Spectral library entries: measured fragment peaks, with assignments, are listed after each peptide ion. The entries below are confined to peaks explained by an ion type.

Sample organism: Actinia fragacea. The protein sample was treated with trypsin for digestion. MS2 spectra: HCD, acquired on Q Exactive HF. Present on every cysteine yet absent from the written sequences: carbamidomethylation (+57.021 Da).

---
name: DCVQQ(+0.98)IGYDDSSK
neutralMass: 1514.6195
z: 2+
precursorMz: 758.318
peakList:
- [101.071, 9, "imm(Q)"]
- [129.103, 23, "y1-H2O"]
- [130.087, 8, "y1-NH3"]
- [133.043, 7, "imm(C(cam))"]
- [136.076, 32, "imm(Y)"]
- [147.113, 13, "y1"]
- [193.097, 4, "GY-CO internal"]
- [221.093, 5, "GY internal"]
- [228.135, 11, "VQ internal"]
- [232.112, 9, "CV-CO internal"]
- [234.146, 12, "y2"]
- [248.070, 16, "a2"]
- [258.109, 15, "QQ(+0.98) internal"]
- [260.107, 5, "CV internal"]
- [276.065, 100, "b2"]
- [321.178, 21, "y3"]
- [357.177, 11, "VQQ(+0.98) internal"]
- [375.133, 19, "b3"]
- [436.205, 23, "y4"]
- [503.191, 8, "b4"]
- [551.232, 19, "y5"]
- [562.248, 7, "y10-H2O++"]
- [632.235, 16, "b5"]
- [714.294, 13, "y6"]
- [771.316, 96, "y7"]
- [866.389, 5, "y8-H2O"]
- [884.400, 49, "y8"]
- [995.429, 13, "y9-H2O"]
- [1013.441, 37, "y9"]
- [1123.493, 9, "y10-H2O"]
- [1124.474, 37, "y10-NH3"]
- [1141.502, 26, "y10"]
- [1240.569, 18, "y11"]
Probability: 99%

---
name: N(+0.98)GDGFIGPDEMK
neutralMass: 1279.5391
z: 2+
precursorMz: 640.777
peakList:
- [120.081, 31, "imm(F)"]
- [129.102, 11, "y1-H2O"]
- [130.086, 8, "y1-NH3"]
- [145.060, 6, "a2"]
- [147.112, 10, "y1"]
- [173.055, 19, "b2"]
- [177.101, 11, "GF-CO internal"]
- [205.096, 7, "GF internal"]
- [270.108, 5, "GPD internal"]
- [278.152, 12, "y2"]
- [288.081, 17, "b3"]
- [320.123, 9, "DGF internal"]
- [342.129, 5, "PDE internal"]
- [345.102, 14, "b4"]
- [399.150, 7, "GPDE internal"]
- [407.194, 6, "y3"]
- [464.176, 29, "a5"]
- [474.161, 8, "b5-H2O"]
- [492.171, 18, "b5"]
- [619.274, 18, "y5"]
- [676.294, 100, "y6"]
- [789.378, 63, "y7"]
- [936.442, 13, "y8"]
- [993.468, 12, "y9"]
Probability: 98%

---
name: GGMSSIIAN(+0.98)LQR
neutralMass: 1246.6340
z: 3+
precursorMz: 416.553
peakList:
- [104.053, 26, "imm(M)"]
- [115.051, 4, "b2"]
- [173.129, 6, "SI-CO internal"]
- [175.119, 32, "y1"]
- [201.124, 9, "SI internal"]
- [208.636, 3, "y3++"]
- [219.080, 6, "MS internal"]
- [242.150, 5, "LQ internal"]
- [286.152, 11, "y2-NH3"]
- [300.155, 5, "IAN(+0.98) internal"]
- [303.178, 15, "y2"]
- [315.112, 4, "b4-H2O"]
- [333.123, 6, "b4"]
- [399.234, 4, "y3-NH3"]
- [402.144, 7, "b5-H2O"]
- [420.156, 5, "b5"]
- [514.264, 4, "y4-NH3"]
- [515.228, 10, "b6-H2O"]
- [531.289, 56, "y4"]
- [533.239, 5, "b6"]
- [585.302, 4, "y5-NH3"]
- [602.326, 100, "y5"]
- [715.409, 24, "y6"]
Probability: 98%